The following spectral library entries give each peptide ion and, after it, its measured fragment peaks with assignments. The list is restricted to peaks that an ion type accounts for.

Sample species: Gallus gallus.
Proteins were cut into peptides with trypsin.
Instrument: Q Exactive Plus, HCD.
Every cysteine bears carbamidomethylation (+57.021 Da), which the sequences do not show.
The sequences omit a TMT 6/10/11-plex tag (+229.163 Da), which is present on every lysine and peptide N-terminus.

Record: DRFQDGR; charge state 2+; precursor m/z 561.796
112.087,12 = immonium R-NH3
157.108,5 = y1-H2O
158.093,12 = y1-NH3
175.119,32 = y1
215.114,8 = y2-NH3
230.170,15 = whole tag
232.141,100 = y2
330.141,3 = y3-NH3
345.196,12 = b1
347.168,3 = y3
389.702,10 = y6++
446.229,10 = b5++
474.736,8 = b6++
501.300,4 = b2
547.265,5 = int(RFQD)
552.795,49 = prec-H2O++
553.284,58 = prec-NH3++
622.293,5 = y5
631.339,5 = b3-NH3
648.368,4 = b3
760.382,3 = y6-H2O
873.434,6 = b5-H2O
874.431,14 = b5-NH3
891.453,38 = b5
931.454,5 = b6-NH3
948.485,13 = b6
P(correct): 98%

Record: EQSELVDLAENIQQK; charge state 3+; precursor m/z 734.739
101.071,3 = immonium Q
102.055,6 = immonium E
185.127,4 = int(LA)
201.086,11 = int(AE)
201.123,8 = int(DL-CO)
215.102,11 = int(VD)
226.081,4 = int(EN-H2O)
229.117,9 = int(DL)
230.169,33 = whole tag
242.150,3 = int(IQ)
244.092,7 = int(EN)
300.152,5 = int(DLA)
315.128,6 = int(AEN)
328.185,11 = int(LVD)
359.211,5 = b1
376.274,58 = y1
428.211,4 = int(LAEN)
486.323,4 = y2-H2O
487.267,4 = b2
487.310,8 = y2-NH3
504.332,53 = y2
574.304,7 = b3
614.381,10 = y3-H2O
615.364,24 = y3-NH3
632.391,63 = y3
675.348,4 = a4
703.343,63 = b4
745.473,15 = y4
788.433,3 = a5
798.416,3 = b5-H2O
816.426,62 = b5
842.490,4 = y5-NH3
859.519,15 = y5
915.493,26 = b6
971.530,7 = y6-NH3
988.559,11 = y6
1030.521,100 = b7
1042.561,3 = y7-NH3
1059.604,6 = y7
1143.602,16 = b8
1214.637,8 = b9
1343.692,4 = b10
P(correct): 99%

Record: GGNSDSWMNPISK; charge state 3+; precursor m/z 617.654
104.053,38 = immonium M
159.091,100 = immonium W
183.149,25 = int(PI-CO)
211.144,8 = int(PI)
230.170,73 = whole tag
337.225,12 = y4++
376.275,61 = y1
463.307,92 = y2
545.290,12 = b4
576.390,23 = y3
660.313,54 = b5
673.442,72 = y4
729.332,23 = b6-H2O
747.345,71 = b6
787.485,17 = y5
905.429,26 = a7
915.413,6 = b7-H2O
933.425,34 = b7
1064.463,8 = b8
1178.511,11 = b9
P(correct): 99%

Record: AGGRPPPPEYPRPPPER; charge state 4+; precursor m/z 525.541
112.087,33 = immonium R-NH3
136.076,40 = immonium Y
158.092,15 = y1-NH3
175.119,100 = y1
195.113,10 = int(PP)
227.103,9 = int(PE)
230.170,54 = whole tag
286.179,97 = b4++
298.166,14 = y5++
326.193,35 = b5-NH3++
334.705,16 = b5++
358.229,9 = b2
401.217,13 = y3
415.251,22 = b3
445.570,8 = y11+++
445.901,9 = y11+++ isotope
477.922,8 = y12+++
498.265,18 = y4
502.279,44 = b12+++
506.270,50 = y8++
510.272,10 = y13+++
534.633,14 = b13+++
544.806,80 = b9++
554.326,45 = b4-NH3
571.357,10 = b4
595.319,69 = y5
619.320,33 = y10++
626.339,35 = b10++
642.345,37 = b16+++
659.339,14 = y11-NH3++
667.845,62 = y11++
716.373,43 = y12++
744.409,15 = b12-NH3++
764.899,52 = y13++
831.445,17 = y7-NH3
P(correct): 99%

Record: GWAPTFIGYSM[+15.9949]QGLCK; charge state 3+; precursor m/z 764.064
101.071,5 = immonium Q
120.081,79 = immonium F
133.043,4 = immonium C(cam)
136.075,61 = immonium Y
171.112,5 = int(IG)
193.097,6 = int(GY-CO)
217.063,4 = int(SM[+15.9949]-H2O)
221.091,5 = int(GY)
230.169,35 = whole tag
235.074,13 = int(SM[+15.9949])
268.655,5 = y2++
276.100,11 = int(M[+15.9949]Q)
287.190,5 = b1
290.113,8 = int(GYS-H2O)
308.123,5 = int(GYS)
333.121,5 = int(M[+15.9949]QG)
363.131,5 = int(SM[+15.9949]Q)
376.274,55 = y1
420.151,5 = int(SM[+15.9949]QG)
445.276,5 = a2
473.269,30 = b2
516.312,10 = a3
536.304,100 = y2
544.306,75 = b3
641.354,5 = b4
649.387,32 = y3
706.409,95 = y4
714.410,7 = a5
724.396,36 = b5-H2O
742.406,51 = b5
817.440,27 = y5-NH3
834.467,31 = y5
861.479,26 = a6
871.463,10 = b6-H2O
889.474,86 = b6
917.508,13 = y6-CH4SO
981.500,7 = y6
1002.554,33 = b7
1004.535,20 = y7-CH4SO
1059.577,52 = b8
1068.535,8 = y7
1194.647,7 = a9
1222.641,12 = b9
1224.621,12 = y9-CH4SO
1309.680,6 = b10
P(correct): 99%

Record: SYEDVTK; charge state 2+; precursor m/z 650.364
136.076,4 = immonium Y
230.170,100 = whole tag
289.207,12 = a1
317.203,22 = b1
376.275,28 = y1
477.323,23 = y2
480.264,10 = b2
558.389,4 = y3-H2O
576.390,39 = y3
581.313,5 = a3
609.308,16 = b3
641.355,18 = prec-H2O++
691.415,21 = y4
724.333,64 = b4
820.462,9 = y5
823.403,20 = b5
924.446,10 = b6
983.529,16 = y6
P(correct): 99%